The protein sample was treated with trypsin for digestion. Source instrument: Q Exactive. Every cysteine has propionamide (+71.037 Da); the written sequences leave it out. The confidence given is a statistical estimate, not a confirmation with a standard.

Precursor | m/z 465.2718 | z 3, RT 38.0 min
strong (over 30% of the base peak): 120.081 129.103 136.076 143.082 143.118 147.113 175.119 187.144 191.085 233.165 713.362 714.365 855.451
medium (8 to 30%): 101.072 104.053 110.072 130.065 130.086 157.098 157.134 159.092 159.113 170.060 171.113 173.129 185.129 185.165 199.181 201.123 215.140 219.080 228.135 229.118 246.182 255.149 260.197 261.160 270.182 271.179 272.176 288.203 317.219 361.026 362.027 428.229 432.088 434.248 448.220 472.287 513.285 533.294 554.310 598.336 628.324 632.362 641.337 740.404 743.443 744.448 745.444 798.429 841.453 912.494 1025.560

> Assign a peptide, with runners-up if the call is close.
VGIVGLGGLGHMGVK (very high, 99%)

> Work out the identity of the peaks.
y9 = 855.451, a2 = 129.103, y1 = 147.113, imm H = 110.072, y1-NH3 = 130.086, y6 = 628.324, y11 = 1025.560, b3 = 270.182, y9 2+ = 428.229, y4 = 434.248, b2 = 157.098, y11 2+ = 513.285, y12-NH3 2+ = 554.310, y8 = 798.429, internal GLG = 228.135, imm M = 104.053, y2 = 246.182

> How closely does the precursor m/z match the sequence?
The mass error is +1.7 ppm, as the calculated m/z is 465.2710.

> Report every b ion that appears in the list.
b2 and b3.

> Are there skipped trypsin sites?
The peptide contains none.

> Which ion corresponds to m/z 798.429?
The ion at m/z 798.429 is y8, corresponding to the last 8 residues (GLGHMGVK), charge 1+.